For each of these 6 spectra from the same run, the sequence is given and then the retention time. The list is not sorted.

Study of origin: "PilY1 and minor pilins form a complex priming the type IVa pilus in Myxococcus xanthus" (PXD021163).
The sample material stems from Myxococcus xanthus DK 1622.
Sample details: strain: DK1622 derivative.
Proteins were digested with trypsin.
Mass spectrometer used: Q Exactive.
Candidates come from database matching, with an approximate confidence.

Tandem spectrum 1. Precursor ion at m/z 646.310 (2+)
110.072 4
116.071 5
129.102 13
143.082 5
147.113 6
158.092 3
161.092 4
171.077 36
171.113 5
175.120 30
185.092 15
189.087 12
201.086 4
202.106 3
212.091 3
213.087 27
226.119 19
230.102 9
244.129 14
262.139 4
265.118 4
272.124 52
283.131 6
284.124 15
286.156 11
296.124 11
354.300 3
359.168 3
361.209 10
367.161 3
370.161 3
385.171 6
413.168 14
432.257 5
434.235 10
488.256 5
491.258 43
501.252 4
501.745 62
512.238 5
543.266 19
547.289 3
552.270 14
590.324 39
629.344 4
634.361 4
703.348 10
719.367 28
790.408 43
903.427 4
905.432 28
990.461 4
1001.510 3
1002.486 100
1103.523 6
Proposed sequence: STTPN[Deamidated]AEVGSATR [99%]
Annotated peaks: y10 at 1002.486, y10++ at 501.745, b3-H2O at 272.124, y8 at 790.408, y5 at 491.258, y6 at 590.324, b2-H2O at 171.077, y1 at 175.120, y9 at 905.432, y7 at 719.367, int(PN[Deamidated]) at 213.087, y11-H2O++ at 543.266, int(VGS-H2O) at 226.119, int(PN[Deamidated]A) at 284.124, int(PN[Deamidated]-CO) at 185.092, y11++ at 552.270, int(VGS) at 244.129, int(PN[Deamidated]AE) at 413.168, b2 at 189.087, y4 at 434.235, y11 at 1103.523, int(TPN[Deamidated]A) at 385.171, int(PN[Deamidated]AEV) at 512.238, a2 at 161.092, a3 at 262.139, int(AE) at 201.086, y1-NH3 at 158.092
Elution time: 17.0 minutes

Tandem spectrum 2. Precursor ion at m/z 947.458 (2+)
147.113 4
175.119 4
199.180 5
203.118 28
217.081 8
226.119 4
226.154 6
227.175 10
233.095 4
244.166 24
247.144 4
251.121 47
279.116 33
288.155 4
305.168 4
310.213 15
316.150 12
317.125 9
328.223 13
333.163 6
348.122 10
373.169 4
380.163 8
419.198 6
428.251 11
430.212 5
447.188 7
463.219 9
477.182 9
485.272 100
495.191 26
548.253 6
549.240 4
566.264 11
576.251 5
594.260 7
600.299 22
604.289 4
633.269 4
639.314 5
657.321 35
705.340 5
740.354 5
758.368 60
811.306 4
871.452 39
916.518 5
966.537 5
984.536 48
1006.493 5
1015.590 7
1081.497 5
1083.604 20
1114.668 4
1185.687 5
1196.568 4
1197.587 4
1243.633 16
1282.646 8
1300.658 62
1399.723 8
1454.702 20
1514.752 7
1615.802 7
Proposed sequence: FMTDVGC[Carbamidomethyl]VLITGN[Deamidated]GPSPK [99%]
Annotated peaks: y5 at 485.272, y13 at 1300.658, y8 at 758.368, y10 at 984.536, a2 at 251.121, y9 at 871.452, y7 at 657.321, b2 at 279.116, b4 at 495.191, y2 at 244.166, y6 at 600.299, y11 at 1083.604, y12 at 1243.633, int(LIT-H2O) at 310.213, int(LIT) at 328.223, int(TDV) at 316.150, a5 at 566.264, y4 at 428.251, int(MTD) at 348.122, int(LI) at 227.175, b4-H2O at 477.182, int(VGC[Carbamidomethyl]) at 317.125, int(TD) at 217.081, b3 at 380.163, y14 at 1399.723, y13-H2O at 1282.646, b5 at 594.260, y16 at 1615.802, y15 at 1514.752, int(MTDV) at 447.188, y2-H2O at 226.154, y8-H2O at 740.354, b5-H2O at 576.251, int(LI-CO) at 199.180, int(GC[Carbamidomethyl]VL) at 430.212, y7-H2O at 639.314, int(MT) at 233.095, b6-H2O at 633.269, b7 at 811.306, int(TDVG) at 373.169, y1 at 147.113
Elution time: 73.9 minutes

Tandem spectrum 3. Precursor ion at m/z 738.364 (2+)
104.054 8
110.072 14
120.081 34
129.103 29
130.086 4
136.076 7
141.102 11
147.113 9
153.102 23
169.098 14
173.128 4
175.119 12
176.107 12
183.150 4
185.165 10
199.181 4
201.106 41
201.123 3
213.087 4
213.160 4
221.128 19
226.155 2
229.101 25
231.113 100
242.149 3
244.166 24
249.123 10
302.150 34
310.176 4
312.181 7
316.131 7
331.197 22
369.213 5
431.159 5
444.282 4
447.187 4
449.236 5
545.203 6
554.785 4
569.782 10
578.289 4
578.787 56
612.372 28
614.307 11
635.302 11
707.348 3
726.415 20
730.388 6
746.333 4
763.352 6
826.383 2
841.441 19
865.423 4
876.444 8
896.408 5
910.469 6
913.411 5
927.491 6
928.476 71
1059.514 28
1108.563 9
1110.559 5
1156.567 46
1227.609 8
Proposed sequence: FTAPMSN[Deamidated]NPALSPK [98%]
Annotated peaks: b2-H2O at 231.113, y9 at 928.476, y11++ at 578.787, y11 at 1156.567, int(PM-CO) at 201.106, b3-H2O at 302.150, imm F at 120.081, y1-H2O at 129.103, y10 at 1059.514, y6 at 612.372, int(PM) at 229.101, y2 at 244.166, y3 at 331.197, y7 at 726.415, a2 at 221.128, y8 at 841.441, int(AP) at 169.098, int(AP-CO) at 141.102, y12++ at 614.307, y11-H2O++ at 569.782, b2 at 249.123, y1 at 147.113, imm M at 104.054, y12 at 1227.609, int(PMS) at 316.131, int(PMSN[Deamidated]N) at 545.203, y9-H2O at 910.469, int(PMSN[Deamidated]) at 431.159, int(PALS) at 369.213, y1-NH3 at 130.086, y4 at 444.282, int(LS-CO) at 173.128, int(LS) at 201.123, y2-H2O at 226.155
Elution time: 47.8 minutes

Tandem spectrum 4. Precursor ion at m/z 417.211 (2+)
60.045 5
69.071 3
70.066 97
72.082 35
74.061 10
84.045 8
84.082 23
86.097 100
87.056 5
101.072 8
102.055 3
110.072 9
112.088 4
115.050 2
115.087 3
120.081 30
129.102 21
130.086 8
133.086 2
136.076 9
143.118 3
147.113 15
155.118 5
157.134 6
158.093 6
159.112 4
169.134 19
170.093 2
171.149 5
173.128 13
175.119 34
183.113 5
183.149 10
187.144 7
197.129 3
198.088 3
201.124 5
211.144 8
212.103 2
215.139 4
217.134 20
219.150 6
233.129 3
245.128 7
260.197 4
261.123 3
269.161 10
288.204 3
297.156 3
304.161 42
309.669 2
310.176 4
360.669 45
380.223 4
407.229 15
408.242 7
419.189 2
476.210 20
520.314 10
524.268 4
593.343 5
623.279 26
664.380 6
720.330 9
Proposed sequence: IPFGN[Deamidated]ER [99%]
Annotated peaks: imm L/I at 86.097, imm P at 70.066, y6++ at 360.669, y2 at 304.161, y1 at 175.119, imm F at 120.081, y5 at 623.279, int(PF-CO) at 217.134, y4 at 476.210, a2 at 183.149, y6 at 720.330, imm E-H2O at 84.045, b2 at 211.144, int(PF) at 245.128, y1-NH3 at 158.093, imm R-NH3 at 112.088, imm E at 102.055, y3 at 419.189
Elution time: 29.1 minutes

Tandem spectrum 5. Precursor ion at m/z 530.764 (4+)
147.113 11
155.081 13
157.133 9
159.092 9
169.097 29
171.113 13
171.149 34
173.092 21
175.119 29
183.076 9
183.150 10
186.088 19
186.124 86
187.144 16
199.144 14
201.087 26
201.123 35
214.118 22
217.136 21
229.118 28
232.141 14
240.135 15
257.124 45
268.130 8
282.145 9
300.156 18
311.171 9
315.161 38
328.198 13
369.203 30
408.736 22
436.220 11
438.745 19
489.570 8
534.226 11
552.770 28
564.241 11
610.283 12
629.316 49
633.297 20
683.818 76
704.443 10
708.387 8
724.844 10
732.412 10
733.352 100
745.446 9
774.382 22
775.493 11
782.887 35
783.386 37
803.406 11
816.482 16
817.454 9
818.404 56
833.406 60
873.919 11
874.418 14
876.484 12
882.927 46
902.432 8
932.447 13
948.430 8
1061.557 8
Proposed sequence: AANVEAVVFDRN[Deamidated]GFPYHGR [99%]
Annotated peaks: y12++ at 733.352, int(NV-CO) at 186.124, y11++ at 683.818, y7 at 833.406, y14++ at 818.404, y5 at 629.316, y15++ at 882.927, b3 at 257.124, y5++ at 315.161, y13++ 13C at 783.386, int(VE-CO) at 201.123, y13++ at 782.887, int(VV-CO) at 171.149, y3 at 369.203, y1 at 175.119, y9++ at 552.770, int(VE) at 229.118, int(EA) at 201.087, int(NV) at 214.118, int(EA-CO) at 173.092, int(AN) at 186.088, int(VEA) at 300.156, y2 at 232.141, y15-NH3++ at 874.418, int(VV) at 199.144, int(AV) at 171.113, y10++ at 610.283, y15-H2O++ at 873.919, y12-NH3++ at 724.844, int(VEA-H2O) at 282.145, int(EA-H2O) at 183.076, y8 at 948.430
Elution time: 60.0 minutes

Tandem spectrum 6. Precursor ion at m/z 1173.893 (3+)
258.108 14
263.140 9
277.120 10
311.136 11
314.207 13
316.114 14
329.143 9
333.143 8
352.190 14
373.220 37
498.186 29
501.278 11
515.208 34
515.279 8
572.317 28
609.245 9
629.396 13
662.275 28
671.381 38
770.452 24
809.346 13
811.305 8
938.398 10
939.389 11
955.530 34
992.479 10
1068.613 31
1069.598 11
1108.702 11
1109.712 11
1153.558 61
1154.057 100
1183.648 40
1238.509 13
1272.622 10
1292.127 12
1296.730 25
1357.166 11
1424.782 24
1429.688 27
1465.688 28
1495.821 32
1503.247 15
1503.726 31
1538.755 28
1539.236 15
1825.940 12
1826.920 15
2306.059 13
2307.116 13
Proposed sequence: N[Deamidated]AEQAFFEYIPMDHGASDAGAIDINAVVAQPTR [95%]
Annotated peaks: y23++ 13C at 1154.057, y23++ at 1153.558, y11 at 1183.648, y6 at 671.381, y3 at 373.220, b5 at 515.208, y9 at 955.530, y15 at 1495.821, y10 at 1068.613, b5-NH3 at 498.186, b28-H2O++ at 1465.688, b6 at 662.275, y29++ at 1538.755, y5 at 572.317, y27++ at 1429.688, y12 at 1296.730, y7 at 770.452, y14 at 1424.782, y28++ at 1503.247, b3 at 316.114, int(EQ) at 258.108, b7 at 809.346, y19 at 1825.940, y4 at 501.278, int(AEQ-H2O) at 311.136, b8 at 938.398, int(FE) at 277.120, int(PMDHGA) at 609.245, int(AEQ) at 329.143
Elution time: 106.2 minutes